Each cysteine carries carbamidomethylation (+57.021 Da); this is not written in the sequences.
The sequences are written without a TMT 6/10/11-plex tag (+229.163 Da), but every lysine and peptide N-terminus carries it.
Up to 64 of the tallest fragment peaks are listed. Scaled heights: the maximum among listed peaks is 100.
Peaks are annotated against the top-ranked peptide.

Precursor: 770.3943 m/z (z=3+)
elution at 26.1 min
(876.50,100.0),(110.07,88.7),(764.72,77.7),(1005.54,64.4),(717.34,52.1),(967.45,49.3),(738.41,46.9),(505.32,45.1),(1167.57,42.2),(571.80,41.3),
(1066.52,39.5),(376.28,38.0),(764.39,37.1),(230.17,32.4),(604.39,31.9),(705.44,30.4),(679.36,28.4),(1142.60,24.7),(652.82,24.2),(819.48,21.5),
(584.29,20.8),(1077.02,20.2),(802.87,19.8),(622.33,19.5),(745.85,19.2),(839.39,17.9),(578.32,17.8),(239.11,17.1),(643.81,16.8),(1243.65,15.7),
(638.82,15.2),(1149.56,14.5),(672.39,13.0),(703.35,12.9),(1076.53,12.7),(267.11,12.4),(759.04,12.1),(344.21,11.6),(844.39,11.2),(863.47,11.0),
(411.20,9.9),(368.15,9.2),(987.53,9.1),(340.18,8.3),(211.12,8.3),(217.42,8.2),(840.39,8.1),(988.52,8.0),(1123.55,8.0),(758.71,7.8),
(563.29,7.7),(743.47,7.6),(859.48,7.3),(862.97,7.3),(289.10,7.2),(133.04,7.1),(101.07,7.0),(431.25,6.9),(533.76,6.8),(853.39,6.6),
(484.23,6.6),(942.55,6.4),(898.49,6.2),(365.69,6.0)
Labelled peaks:
376.28  y1 +K
505.32  y2 +E
604.39  y3 +V
705.44  y4 +T
819.48  y5 +N
876.50  y6 +G
1005.54  y7 +E
1142.60  y8 +H
571.80  y8(2+)
1243.65  y9 +T
622.33  y9(2+)
344.21  b1 +N
431.25  b2 +S
578.32  b3 +F
679.36  b4 +T
839.39  b5 +C
967.45  b6 +Q
1066.52  b7 +V
1167.57  b8 +T
652.82  b9(2+) +H
717.34  b10(2+) +E
745.85  b11(2+) +G
802.87  b12(2+) +N
853.39  b13(2+) +T
859.48  y6-NH3
987.53  y7-H2O
988.52  y7-NH3
563.29  y8-NH3(2+)
1149.56  b8-H2O
643.81  b9-H2O(2+)
844.39  b13-H2O(2+)
764.39  precursor-H2O(3+)
764.72  precursor-NH3(3+)
211.12  internal-TH-CO
239.11  internal-TH
267.11  internal-HE
289.10  internal-CQ
368.15  internal-THE
101.07  Imm-Q
110.07  Imm-H
133.04  Imm-C(cam)
230.17  whole tag
Putative IDs:
- NSFTCQVTHEGNTVEK - 99%
Calculated mass: 2308.1523 Da; Precursor mass error: +3.8 ppm; Bond coverage: 15 of 15; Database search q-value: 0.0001; Measured neutral mass: 2308.161 Da; Residues whose order the peaks leave open: none

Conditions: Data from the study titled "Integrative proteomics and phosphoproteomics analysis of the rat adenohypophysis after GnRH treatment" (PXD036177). Sampled organism(s): Rattus norvegicus. Cleaved with trypsin. MS2 spectra: HCD, acquired on Q Exactive HF.